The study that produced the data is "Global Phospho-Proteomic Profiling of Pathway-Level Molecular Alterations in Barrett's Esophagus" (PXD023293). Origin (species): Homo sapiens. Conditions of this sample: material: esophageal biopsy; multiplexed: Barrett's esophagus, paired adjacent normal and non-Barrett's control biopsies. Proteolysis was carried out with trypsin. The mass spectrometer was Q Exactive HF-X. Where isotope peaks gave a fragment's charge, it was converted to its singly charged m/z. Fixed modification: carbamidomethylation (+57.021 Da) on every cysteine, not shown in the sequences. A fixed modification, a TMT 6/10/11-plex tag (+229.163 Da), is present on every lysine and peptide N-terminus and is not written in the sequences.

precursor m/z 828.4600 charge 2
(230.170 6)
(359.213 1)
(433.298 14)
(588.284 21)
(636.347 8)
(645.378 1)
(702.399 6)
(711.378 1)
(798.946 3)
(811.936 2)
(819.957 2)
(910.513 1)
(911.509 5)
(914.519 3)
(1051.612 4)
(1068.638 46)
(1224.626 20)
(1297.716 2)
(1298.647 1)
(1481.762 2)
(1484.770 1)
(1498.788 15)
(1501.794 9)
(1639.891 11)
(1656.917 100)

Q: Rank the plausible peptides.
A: ENDPIRGPDGK
Confidence: very high
Close rivals: -

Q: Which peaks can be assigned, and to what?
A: whole tag = 230.170; b1 = 359.213; y2 = 433.298; b3 = 588.284; PIRGPD internal = 636.347; y4 = 645.378; y5 = 702.399; y8-NH3 = 1051.612; y8 = 1068.638; y10 = 1297.716

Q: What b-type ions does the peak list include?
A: b1 and b3.

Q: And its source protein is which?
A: Serine protease inhibitor Kazal-type 5 (SPINK5, Q9NQ38), residues 314 to 324.